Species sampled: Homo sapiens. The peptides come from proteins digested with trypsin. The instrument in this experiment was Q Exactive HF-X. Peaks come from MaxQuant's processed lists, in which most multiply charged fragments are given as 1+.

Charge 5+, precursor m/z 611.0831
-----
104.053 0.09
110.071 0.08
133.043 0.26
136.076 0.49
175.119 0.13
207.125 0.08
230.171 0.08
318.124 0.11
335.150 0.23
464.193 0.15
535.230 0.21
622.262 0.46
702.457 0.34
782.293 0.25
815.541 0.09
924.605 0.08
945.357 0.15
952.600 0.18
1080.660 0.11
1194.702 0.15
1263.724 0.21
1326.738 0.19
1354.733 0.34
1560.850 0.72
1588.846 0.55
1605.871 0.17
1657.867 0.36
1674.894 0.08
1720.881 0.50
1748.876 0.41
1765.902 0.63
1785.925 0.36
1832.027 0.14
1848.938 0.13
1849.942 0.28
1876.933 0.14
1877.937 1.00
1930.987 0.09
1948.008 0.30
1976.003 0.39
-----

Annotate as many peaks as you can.
y1 +R at 175.119; y2 +C[Carbamidomethyl] at 335.150; y3 +E at 464.193; y4 +A at 535.230; y5 +S at 622.262; y6 +C[Carbamidomethyl] at 782.293; y7 +Y at 945.357; b2 +[TMT6plex]-K[TMT6plex]D at 702.457; b3 +L at 815.541; b4 +H at 952.600; b5 +Q at 1080.660; b6 +N at 1194.702; b7 +C[Carbamidomethyl] at 1354.733; b9 +PH at 1588.846; b10 +C[Carbamidomethyl] at 1748.876; b11 +Q at 1876.933; b12 +V at 1976.003; y2-NH3 at 318.124; a4 at 924.605; a7 at 1326.738; a9 at 1560.850; a10 at 1720.881; a11 at 1848.938; a12 at 1948.008; Imm-M at 104.053; Imm-H at 110.071; Imm-C(cam) at 133.043; Imm-Y at 136.076; cleaved tag at 230.171; a11 iso1 at 1849.942

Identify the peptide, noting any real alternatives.
[TMT6plex]-K[TMT6plex]DLHQNC[Carbamidomethyl]PHC[Carbamidomethyl]QVMYC[Carbamidomethyl]SAEC[Carbamidomethyl]R
Assignment confidence: 99%
Alternatives: none close